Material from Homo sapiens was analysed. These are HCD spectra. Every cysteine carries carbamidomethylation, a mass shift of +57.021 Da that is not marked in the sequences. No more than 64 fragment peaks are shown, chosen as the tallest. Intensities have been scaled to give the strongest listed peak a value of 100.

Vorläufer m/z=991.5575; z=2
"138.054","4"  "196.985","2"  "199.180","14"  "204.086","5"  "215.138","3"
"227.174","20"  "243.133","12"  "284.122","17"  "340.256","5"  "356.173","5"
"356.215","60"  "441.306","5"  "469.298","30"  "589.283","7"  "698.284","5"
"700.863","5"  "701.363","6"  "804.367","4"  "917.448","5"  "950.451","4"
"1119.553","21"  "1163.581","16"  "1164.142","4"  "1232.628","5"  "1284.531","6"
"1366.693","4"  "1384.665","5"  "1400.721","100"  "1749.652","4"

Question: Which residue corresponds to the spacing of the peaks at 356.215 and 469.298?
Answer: Taking the difference yields 113.083, in agreement with leucine or isoleucine (L/I), residue mass 113.084.

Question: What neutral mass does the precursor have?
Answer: Multiplying (m/z − 1.00728) by 2 gives a neutral mass of 1981.100 Da.

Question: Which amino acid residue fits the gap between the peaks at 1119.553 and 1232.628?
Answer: For a gap of 113.075, the match is leucine or isoleucine (L/I), with residue mass 113.084.

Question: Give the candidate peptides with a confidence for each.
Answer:
- ILELLPALTTLTNHNRY - 0.99

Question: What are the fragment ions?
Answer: [(589.283, "y4"), (804.367, "y6 +TN"), (917.448, "y7 +L"), (1119.553, "y9 +TT"), (1232.628, "y10 +L"), (1400.721, "y12 +PA"), (700.863, "y12^2+"), (227.174, "b2 +IL"), (356.215, "b3 +E"), (469.298, "b4 +L"), (199.180, "a2"), (441.306, "a4"), (215.138, "int(LT)"), (243.133, "int(LE)"), (701.363, "y12^2+ 13C")]

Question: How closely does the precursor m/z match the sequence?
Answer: That is an error of +0.4 ppm, since the calculated m/z is 991.5571.

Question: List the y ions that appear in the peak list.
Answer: y4, y6, y7, y9, y10 and y12.

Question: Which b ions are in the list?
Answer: b2, b3 and b4.